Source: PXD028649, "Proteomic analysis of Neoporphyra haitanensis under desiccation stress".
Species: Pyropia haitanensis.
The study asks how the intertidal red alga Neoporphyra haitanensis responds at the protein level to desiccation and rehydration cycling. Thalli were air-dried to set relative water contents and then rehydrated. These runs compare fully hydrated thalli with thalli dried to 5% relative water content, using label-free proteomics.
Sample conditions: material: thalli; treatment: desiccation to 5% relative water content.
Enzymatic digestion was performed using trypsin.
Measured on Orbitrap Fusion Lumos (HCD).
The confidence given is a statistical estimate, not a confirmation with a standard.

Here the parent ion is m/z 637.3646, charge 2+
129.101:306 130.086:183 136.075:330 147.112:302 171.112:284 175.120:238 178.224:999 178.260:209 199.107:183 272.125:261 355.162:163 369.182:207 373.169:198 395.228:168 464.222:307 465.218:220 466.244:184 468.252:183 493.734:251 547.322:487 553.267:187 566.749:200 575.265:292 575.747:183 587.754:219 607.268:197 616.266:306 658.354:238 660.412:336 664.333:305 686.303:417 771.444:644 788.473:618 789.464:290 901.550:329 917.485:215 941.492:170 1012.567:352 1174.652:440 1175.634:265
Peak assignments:
y1	147.112
y5	547.322
y6	660.412
y7	788.473
y8	901.550
y11	1174.652
b3	272.125
b4	373.169
y1-17	130.086
y7-17	771.444
b4-18	355.162
b5-18	468.252
a2	129.101
Best candidate: VGDTIQLGLMVK (confident, 99%)
Calculated mass: 1272.7112 Da; Error: +2.7 ppm; Matched intensity: 38%; Bond coverage: 7 of 11; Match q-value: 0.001